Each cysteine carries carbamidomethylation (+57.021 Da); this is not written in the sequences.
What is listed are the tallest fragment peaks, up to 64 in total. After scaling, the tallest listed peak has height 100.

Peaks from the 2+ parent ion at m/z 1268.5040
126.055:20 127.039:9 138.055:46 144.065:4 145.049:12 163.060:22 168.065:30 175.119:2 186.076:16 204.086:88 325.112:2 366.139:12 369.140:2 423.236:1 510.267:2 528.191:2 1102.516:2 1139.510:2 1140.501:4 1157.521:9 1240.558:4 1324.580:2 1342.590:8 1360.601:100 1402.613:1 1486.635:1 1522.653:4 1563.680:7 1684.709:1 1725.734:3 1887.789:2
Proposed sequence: EEQFN[+1378.4757]STFR
Reliability: 0.90
PTMs: an N-glycan of composition HexNAc2Hex6 on N5
Share of listed intensity explained: 77%
Backbone bonds with an ion: 3 of 8
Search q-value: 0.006
From protein: Immunoglobulin heavy constant gamma 2 (IGHG2, P01859)
Protein positions: 172-180
Species: Homo sapiens
Observed mass: 2534.993 Da
Order not fixed by the main ion series: E1-N5, T7-F8
Marked peaks: Y1 = 1360.60, ox HexNAc = 204.09, ox HexNAc fragment = 138.06, ox HexNAc-2H2O = 168.07, ox HexNAc-H2O = 186.08, ox HexHexNAc = 366.14, Y0 = 1157.52, Y2 = 1563.68, ox HexNAc fragment = 144.07, Y3 = 1725.73, ox Hex2HexNAc = 528.19, Y4 = 1887.79, y(4) = 510.27, y(1) = 175.12, b(3)-H2O = 369.14, y(3) = 423.24

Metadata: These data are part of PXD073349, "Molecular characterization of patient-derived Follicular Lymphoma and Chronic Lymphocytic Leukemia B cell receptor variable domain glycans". Sample from Homo sapiens. The sample: material: B cell receptor immunoglobulin (gel band); isotype: IgG. Digestion: trypsin. The measurements were made on Orbitrap Exploris 480.